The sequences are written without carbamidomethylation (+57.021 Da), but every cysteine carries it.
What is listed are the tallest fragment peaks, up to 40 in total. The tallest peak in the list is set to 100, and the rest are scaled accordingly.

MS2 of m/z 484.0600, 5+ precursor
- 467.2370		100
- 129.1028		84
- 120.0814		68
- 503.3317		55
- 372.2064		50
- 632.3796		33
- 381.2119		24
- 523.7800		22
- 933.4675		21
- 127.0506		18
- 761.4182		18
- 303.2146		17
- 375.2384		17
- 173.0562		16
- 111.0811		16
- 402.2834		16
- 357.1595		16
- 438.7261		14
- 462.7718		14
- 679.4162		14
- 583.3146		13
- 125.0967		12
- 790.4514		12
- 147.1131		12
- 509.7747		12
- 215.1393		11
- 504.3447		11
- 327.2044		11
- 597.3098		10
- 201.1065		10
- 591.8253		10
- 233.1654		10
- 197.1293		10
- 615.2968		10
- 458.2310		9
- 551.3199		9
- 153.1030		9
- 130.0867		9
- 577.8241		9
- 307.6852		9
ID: [Acetyl]-KELKPTKPMQFLGDEETVRK, highly likely
Modifications: acetylation on the N-terminus
Elemental formula: C107H178N28O33S
Calculated monoisotopic mass: 2415.2832 Da
Mass error: -8.1 ppm
Bond coverage: 10 of 19
Annotation: 147.1131 y(1) +K, 303.2146 y(2) +R, 402.2834 y(3) +V, 503.3317 y(4) +T, 632.3796 y(5) +E, 761.4182 y(6) +E, 381.2119 y(6)(2+), 438.7261 y(7)(2+) +D, 933.4675 y(8) +G, 467.2370 y(8)(2+), 523.7800 y(9)(2+) +L, 597.3098 y(10)(2+) +F, 129.1028 y(1)-H2O, 130.0867 y(1)-NH3, 307.6852 y(5)-H2O(2+), 372.2064 y(6)-H2O(2+), 458.2310 y(8)-H2O(2+), 173.0562 internal GD, 327.2044 internal KPT, 357.1595 internal PMQ, 120.0814 imm. F

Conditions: The sample derives from Homo sapiens. The fragments were produced by HCD.